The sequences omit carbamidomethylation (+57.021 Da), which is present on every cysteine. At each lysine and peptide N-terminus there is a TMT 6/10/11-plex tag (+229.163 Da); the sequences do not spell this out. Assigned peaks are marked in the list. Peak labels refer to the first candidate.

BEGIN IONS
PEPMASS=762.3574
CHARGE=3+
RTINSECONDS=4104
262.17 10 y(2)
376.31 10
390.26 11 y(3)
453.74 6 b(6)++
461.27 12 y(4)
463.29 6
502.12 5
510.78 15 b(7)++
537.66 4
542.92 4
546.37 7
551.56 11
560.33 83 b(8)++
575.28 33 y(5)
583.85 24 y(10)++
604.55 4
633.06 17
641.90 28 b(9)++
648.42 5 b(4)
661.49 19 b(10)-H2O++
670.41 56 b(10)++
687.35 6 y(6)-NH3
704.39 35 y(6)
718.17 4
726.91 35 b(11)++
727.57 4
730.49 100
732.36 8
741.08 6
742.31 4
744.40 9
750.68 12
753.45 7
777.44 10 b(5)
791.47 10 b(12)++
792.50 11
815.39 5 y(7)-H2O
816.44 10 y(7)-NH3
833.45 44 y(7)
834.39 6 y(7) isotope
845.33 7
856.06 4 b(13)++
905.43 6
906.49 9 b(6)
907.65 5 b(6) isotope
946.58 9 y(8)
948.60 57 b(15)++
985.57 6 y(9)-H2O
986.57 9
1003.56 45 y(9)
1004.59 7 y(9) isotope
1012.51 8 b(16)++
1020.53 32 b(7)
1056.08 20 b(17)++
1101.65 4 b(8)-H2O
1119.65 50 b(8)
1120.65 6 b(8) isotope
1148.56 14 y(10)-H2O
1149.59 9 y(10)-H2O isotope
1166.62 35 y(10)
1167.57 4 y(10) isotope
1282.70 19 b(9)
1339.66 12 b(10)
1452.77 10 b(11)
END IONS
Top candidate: MATDEENVYGLEENAQSR
Reliability: near certain
PTMs: only the fixed ones | Molecular formula: C91[13C]4H150N25[15N]O37S | Calculated mass: 2284.0480 Da | Explained intensity: 76% | Cleavages seen: 14 of 17 | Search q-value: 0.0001 | Source protein: GTPase IMAP family member 1 (GIMAP1, Q8WWP7) | Location: 6-23 | Taxon: Homo sapiens | Neutral mass: 2284.050 Da

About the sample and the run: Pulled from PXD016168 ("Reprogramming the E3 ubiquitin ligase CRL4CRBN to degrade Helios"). The biological material was derived from Homo sapiens. The sample: run type: fraction series; strain: Jurkat; material: cells; health: T-cell acute lymphoblastic leukemia cell line; time: 4 hours; tmt channels: vehicle (DMSO) x3, ALV1 1 µM, ALV2 1 µM; fraction: 11. Digest: trypsin. Setup: Orbitrap Fusion Lumos, CID. Fragment tolerance: 0.5 m/z.